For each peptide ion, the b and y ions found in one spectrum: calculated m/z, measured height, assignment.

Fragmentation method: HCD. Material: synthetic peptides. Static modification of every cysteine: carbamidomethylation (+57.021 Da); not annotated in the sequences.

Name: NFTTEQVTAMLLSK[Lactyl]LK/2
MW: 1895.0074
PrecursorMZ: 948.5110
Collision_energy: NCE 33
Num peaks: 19
147.113 26 y1
260.197 25 y2
262.119 100 b2
363.166 31 b3
460.313 39 y3
464.214 6 b4
547.345 74 y4
593.257 6 b5
660.429 45 y5
721.315 9 b6
773.513 27 y6
820.384 6 b7
904.554 31 y7
975.591 31 y8
1076.638 84 y9
1175.707 33 y10
1303.765 16 y11
1432.808 9 y12
1533.856 5 y13

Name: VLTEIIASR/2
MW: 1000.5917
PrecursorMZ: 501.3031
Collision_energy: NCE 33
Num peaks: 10
175.119 23 y1
213.160 26 b2
262.151 5 y2
314.207 4 b3
333.188 13 y3
446.272 28 y4
559.356 38 y5
688.399 28 y6
789.446 100 y7
902.531 11 y8

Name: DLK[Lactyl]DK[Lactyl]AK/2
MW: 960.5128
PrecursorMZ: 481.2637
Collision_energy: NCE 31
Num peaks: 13
147.113 15 y1
218.150 14 y2
229.118 25 b2
267.150 1 y4²⁺
367.208 23 y5²⁺
418.266 22 y3
423.750 15 y6²⁺
429.234 14 b3
533.293 82 y4
544.261 2 b4
733.409 100 y5
815.415 1 b6
846.493 2 y6